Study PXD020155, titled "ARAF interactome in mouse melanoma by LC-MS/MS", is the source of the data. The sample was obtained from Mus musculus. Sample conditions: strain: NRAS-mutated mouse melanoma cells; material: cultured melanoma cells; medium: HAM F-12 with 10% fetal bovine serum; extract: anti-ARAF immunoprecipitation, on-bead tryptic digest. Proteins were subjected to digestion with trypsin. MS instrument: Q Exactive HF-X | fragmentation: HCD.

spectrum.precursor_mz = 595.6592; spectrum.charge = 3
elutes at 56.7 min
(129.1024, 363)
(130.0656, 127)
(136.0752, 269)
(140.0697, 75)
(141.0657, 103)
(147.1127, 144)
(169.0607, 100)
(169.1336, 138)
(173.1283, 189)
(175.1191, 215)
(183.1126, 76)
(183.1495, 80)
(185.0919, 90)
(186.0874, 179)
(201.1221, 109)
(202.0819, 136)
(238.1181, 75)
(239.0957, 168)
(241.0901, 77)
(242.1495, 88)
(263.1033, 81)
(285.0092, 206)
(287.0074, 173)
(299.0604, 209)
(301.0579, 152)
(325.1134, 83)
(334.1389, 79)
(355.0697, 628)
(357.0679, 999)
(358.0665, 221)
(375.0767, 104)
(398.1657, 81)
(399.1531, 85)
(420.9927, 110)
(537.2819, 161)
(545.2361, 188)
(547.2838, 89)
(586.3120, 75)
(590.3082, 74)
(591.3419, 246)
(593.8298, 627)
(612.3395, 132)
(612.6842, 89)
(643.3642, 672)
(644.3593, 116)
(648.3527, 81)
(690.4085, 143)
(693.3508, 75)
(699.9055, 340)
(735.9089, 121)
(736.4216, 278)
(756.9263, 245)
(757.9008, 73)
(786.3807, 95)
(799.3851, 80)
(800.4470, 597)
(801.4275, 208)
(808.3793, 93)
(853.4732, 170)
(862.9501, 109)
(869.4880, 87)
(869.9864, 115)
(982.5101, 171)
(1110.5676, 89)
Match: ANSNLVLQADRSLIDR - 90%
Modifications: none
Calculated mass: 1783.9541 Da
Precursor error: +1.0 ppm
Intensity explained: 28%
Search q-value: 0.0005
Protein match: U5 small nuclear ribonucleoprotein 200 kDa helicase (Snrnp200, Q6P4T2)
Fragment matches: 169.0607 [b2-NH3], 175.1191 [y1], 186.0874 [b2], 537.2819 [y9(2+)], 586.3120 [y5-NH3], 593.8298 [y10(2+)], 643.3642 [y11(2+)], 699.9055 [y12(2+)], 756.9263 [y13(2+)], 800.4470 [y14(2+)]